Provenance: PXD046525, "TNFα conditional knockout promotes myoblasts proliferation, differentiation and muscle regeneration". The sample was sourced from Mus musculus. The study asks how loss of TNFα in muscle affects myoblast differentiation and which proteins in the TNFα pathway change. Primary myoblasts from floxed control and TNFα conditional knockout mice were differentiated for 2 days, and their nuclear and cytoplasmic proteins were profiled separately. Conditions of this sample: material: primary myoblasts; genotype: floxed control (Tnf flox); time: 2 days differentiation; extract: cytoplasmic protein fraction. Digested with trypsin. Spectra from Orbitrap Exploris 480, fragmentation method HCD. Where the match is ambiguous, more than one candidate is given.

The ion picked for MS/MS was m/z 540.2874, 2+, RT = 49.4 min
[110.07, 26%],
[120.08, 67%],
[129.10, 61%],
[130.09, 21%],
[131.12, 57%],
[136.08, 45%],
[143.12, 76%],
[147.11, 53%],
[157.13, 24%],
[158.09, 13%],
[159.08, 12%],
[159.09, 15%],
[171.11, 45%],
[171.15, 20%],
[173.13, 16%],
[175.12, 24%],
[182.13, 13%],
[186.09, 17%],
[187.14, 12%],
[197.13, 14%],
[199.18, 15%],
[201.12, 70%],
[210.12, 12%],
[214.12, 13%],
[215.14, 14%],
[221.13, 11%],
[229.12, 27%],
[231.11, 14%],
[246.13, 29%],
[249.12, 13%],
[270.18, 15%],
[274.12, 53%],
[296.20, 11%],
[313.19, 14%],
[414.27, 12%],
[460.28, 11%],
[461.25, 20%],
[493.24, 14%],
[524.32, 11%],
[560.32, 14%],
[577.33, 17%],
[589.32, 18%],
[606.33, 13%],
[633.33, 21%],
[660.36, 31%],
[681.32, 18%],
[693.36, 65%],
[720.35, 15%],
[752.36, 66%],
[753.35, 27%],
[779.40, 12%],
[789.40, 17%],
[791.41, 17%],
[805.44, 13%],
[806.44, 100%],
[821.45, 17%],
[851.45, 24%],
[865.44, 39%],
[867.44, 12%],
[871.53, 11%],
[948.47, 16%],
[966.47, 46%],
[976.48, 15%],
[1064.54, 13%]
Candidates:
1) LC[+57.0215]LSIC[+57.0215]SVK, probability 90%
PTMs: carbamidomethylation on C2 and carbamidomethylation on C6 | Molecular formula: C45H82N12O14S2 | Theoretical neutral mass: 1078.5515 Da | Matched intensity: 28% | Bonds covered: 6 of 8 | From protein: Phosphatidylinositol 4,5-bisphosphate 3-kinase catalytic subunit alpha isoform (Pik3ca, P42337) | Residues: 402-410 | Neutral mass: 1078.560 Da
Explained peaks:
y(1) 147.11
y(4) 493.24
y(5) 606.33
y(6) 693.36
y(7) 806.44
y(8) 966.47
b(2) 274.12
y(1)-H2O 129.10
y(1)-NH3 130.09
y(8)-H2O 948.47
a(2) 246.13